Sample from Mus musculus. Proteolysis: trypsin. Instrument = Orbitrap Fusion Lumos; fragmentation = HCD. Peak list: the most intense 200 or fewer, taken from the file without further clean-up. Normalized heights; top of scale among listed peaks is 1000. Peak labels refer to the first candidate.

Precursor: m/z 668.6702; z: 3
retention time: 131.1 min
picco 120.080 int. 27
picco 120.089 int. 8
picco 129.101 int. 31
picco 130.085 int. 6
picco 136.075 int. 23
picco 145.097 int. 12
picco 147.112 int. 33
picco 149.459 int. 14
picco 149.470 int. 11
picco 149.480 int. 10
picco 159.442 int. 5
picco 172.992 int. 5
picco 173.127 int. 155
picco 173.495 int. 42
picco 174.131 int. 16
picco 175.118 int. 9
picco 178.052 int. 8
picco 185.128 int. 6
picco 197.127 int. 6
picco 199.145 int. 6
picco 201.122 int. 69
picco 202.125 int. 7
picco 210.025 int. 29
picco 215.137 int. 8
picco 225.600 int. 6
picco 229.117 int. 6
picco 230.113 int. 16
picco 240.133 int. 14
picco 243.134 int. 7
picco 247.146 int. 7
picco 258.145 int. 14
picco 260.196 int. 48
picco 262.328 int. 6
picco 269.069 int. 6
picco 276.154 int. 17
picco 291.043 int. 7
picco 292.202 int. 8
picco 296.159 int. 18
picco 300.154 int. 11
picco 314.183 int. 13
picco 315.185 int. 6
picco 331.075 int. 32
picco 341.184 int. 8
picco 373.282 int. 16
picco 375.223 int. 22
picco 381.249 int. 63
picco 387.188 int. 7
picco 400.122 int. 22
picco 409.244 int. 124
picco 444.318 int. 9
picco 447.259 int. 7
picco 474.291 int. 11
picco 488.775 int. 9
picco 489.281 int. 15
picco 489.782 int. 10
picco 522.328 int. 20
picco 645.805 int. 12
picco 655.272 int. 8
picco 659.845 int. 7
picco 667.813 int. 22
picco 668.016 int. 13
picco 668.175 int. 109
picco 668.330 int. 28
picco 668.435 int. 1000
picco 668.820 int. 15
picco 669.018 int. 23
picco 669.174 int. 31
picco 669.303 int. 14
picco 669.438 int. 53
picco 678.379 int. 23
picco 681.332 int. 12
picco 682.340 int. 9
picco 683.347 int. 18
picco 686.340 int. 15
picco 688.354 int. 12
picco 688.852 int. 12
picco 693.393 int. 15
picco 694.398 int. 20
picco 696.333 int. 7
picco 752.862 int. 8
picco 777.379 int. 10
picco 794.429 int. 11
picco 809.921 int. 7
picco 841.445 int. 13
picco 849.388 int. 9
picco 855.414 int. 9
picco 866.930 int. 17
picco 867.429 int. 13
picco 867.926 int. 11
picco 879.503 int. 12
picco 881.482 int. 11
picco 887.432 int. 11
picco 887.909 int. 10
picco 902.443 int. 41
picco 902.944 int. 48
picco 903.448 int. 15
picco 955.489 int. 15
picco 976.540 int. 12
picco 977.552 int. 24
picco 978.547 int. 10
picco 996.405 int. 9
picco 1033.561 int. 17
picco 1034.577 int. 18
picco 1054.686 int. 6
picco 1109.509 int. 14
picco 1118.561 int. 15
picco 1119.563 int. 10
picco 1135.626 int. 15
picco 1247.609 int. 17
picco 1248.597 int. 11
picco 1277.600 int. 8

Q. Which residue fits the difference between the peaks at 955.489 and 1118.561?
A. The interval measures 163.072 and matches tyrosine (Y), residue mass 163.063.

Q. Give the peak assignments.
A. y1+ +K 147.11; y2+ +E 276.15; y3+ +V 375.22; y4+ +V 474.29; y6+ +GF 678.38; y7+ +Y 841.45; y8+ +N 955.49; y9+ +Y 1118.56; y10+ +E 1247.61; y11++ +K 688.35; y12++ +E 752.86; y14++ +DI 866.93; y15++ +A 902.44; b2+ +SL 201.12; b4+ +AD 387.19; y1-H2O+ 129.10; y1-NH3+ 130.09; y2-H2O+ 258.15; a2+ 173.13; int. LAD 300.15; imm. F 120.08; imm. Y 136.08; a2+ isotope 174.13; b2+ isotope 202.13; y11++ isotope 688.85; y14++ isotope 867.43; y14++ 2nd isotope 867.93; y15++ isotope 902.94; y15++ 2nd isotope 903.45; y9+ isotope 1119.56

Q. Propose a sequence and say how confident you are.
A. SLADIEKEYNYGFVVEK (99%)

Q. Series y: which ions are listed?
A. y1, y2, y3, y4, y6, y7, y8, y9, y10, y11, y12, y14 and y15.